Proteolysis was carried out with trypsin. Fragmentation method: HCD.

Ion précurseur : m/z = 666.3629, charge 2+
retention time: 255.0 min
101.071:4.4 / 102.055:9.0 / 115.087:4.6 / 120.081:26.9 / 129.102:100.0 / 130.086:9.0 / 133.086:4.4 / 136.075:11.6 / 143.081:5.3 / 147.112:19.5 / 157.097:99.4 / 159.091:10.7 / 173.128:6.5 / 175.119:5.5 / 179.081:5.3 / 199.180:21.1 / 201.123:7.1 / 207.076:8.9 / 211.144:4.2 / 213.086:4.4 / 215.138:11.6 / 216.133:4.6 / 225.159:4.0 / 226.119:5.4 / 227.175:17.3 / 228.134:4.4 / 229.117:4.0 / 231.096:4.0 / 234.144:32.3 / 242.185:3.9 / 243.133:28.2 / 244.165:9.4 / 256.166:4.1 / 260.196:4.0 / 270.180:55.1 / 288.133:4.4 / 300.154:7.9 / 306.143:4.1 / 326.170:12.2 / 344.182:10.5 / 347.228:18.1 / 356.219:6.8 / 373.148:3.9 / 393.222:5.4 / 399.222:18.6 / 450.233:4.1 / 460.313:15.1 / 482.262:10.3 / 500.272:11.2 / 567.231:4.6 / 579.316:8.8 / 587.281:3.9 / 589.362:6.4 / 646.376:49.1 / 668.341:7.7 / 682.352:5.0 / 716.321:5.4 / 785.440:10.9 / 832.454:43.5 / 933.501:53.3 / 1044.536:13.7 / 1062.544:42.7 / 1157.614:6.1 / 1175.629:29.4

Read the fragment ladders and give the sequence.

Precursor m/z = 666.3629, charge = 2+, neutral mass = 1330.711 Da.

y ladder (C-terminus first), start = water + proton (19.018):
y1 147.112: +128.094 = K
y2 234.144: +87.032 = S
y3 347.228: +113.084 = L/I
y4 460.313: +113.085 = L/I
y ion 646.376: +186.063 = a gap that fits W, or A + D, or E + G (order open)
y ion 832.454: +186.078 = W
y ion 933.501: +101.047 = T
y ion 1062.544: +129.043 = E
y ion 1175.629: +113.085 = L/I
What is left from the last y ion to MH+: 156.09 = a gap that fits R, or G + V (order open)

For the b series, read from the N-terminus and start from a proton (1.007):
b ion 157.097: +156.090 = a gap that fits R, or G + V (order open)
b ion 270.180: +113.083 = L/I
b ion 399.222: +129.042 = E
b ion 500.272: +101.050 = T

These singly charged ions give only part of the sequence: [156.090]LETW[186.063]LLSK. L is written for L/I.

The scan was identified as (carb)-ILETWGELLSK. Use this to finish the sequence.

(carb)-I accounts for the 156.090 gap (calc. 156.090).
GE accounts for the 186.063 gap (calc. 186.064).
Total: 1330.713 Da calculated, 1330.711 Da from the precursor.

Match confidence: high
Ions assigned: 102.055 [imm. E] | 129.102 [a1] | 130.086 [y1-NH3] | 147.112 [y1] | 157.097 [b1] | 159.091 [imm. W] | 173.128 [LS-CO internal] | 199.180 [LL-CO internal] | 201.123 [LS internal] | 213.086 [ET-H2O internal] | 215.138 [LE-CO internal] | 216.133 [y2-H2O] | 227.175 [LL internal] | 231.096 [ET internal] | 234.144 [y2] | 242.185 [a2] | 243.133 [LE internal] | 270.180 [b2] | 288.133 [TW internal] | 300.154 [GEL internal] | 326.170 [LET-H2O internal] | 344.182 [LET internal] | 347.228 [y3] | 356.219 [ELL internal] | 373.148 [WGE internal] | 399.222 [b3] | 460.313 [y4] | 482.262 [b4-H2O] | 500.272 [b4] | 579.316 [y10-H2O++] | 646.376 [y6] | 668.341 [b5-H2O] | 832.454 [y7] | 933.501 [y8] | 1044.536 [y9-H2O] | 1062.544 [y9] | 1157.614 [y10-H2O] | 1175.629 [y10]